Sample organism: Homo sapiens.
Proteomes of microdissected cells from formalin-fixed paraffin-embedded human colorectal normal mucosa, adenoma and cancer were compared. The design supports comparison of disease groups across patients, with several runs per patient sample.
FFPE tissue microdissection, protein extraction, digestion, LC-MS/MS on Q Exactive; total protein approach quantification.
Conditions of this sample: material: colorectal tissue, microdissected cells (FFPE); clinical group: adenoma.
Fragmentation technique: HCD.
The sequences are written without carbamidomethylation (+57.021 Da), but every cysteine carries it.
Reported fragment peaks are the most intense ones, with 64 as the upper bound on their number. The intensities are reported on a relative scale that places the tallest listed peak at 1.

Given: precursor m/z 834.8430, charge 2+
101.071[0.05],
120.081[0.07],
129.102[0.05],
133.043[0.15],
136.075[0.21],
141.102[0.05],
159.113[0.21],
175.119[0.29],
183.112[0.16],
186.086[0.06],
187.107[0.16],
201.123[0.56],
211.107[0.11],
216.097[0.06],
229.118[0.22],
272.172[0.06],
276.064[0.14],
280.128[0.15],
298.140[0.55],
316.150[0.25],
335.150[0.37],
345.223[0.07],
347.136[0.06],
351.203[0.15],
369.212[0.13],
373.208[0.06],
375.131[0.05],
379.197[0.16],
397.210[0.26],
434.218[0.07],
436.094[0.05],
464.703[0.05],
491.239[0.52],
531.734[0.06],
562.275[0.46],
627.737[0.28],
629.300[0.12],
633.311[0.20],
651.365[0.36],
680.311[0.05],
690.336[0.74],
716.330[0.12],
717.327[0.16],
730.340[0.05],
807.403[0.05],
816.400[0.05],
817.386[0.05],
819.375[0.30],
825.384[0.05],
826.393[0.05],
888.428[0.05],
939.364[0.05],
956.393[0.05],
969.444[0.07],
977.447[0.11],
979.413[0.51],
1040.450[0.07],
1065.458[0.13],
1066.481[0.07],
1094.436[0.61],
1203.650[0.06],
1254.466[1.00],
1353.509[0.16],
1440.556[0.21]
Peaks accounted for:
mz,ion
175.12,y1+
335.15,y2+
434.22,y3+
491.24,y4+
562.28,y5+
633.31,y6+
690.34,y7+
819.38,y8+
979.41,y9+
1094.44,y10+
1254.47,y11+
627.74,y11++
1440.56,y13+
229.12,b2+
316.15,b3+
211.11,b2-H2O+
298.14,b3-H2O+
397.21,b4-H2O+
201.12,a2+
159.11,int. VS-CO
187.11,int. VS
276.06,int. CD
347.14,int. SVC
375.13,int. VCD
436.09,int. CDC
133.04,immonium C(cam)
What it could be: {"EVSVCDCEGAAGVCR": "99%"}
Modifications: only the fixed ones; Molecular formula: C63H105N21O26S3; Calculated monoisotopic mass: 1667.6702 Da; Precursor error: +0.8 ppm; Observed mass: 1667.671 Da; Order taken from the database: E1-V2